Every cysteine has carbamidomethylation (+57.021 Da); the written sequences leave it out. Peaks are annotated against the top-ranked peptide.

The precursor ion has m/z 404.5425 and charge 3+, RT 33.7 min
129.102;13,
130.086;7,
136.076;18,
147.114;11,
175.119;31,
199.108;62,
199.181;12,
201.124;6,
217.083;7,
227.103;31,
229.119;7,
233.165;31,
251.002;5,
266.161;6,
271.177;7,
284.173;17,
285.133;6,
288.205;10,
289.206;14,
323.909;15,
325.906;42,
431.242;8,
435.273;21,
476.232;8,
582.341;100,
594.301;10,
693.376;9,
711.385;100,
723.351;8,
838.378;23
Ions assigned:
147.114,y1
284.173,y2
431.242,y3
594.301,y4
723.351,y5
838.378,y6
476.232,y7++
129.102,y1-H2O
130.086,y1-NH3
266.161,y2-H2O
233.165,a2
136.076,Y immonium
Ranked matches:
  FLLDEYFHK: 0.99
Modifications: none; Elemental formula: C60H82N12O15; Calculated monoisotopic mass: 1210.6023 Da; Mass error: +2.8 ppm; Share of listed intensity explained: 25%; Bonds covered: 7 of 8; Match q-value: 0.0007; Order taken from the database: F1-L2

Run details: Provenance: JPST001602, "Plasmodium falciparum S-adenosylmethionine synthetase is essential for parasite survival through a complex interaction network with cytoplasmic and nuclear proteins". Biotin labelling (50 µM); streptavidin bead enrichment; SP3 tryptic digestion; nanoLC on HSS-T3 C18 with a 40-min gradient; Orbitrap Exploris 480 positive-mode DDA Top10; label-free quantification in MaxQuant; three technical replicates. Experimental condition: organism: Plasmodium falciparum; strain: NF54; extract: streptavidin pull-down of biotinylated proteins; method: nanoLC-MS/MS Orbitrap Exploris 480 DDA positive mode. The digesting enzyme was trypsin. Fragmentation method: HCD.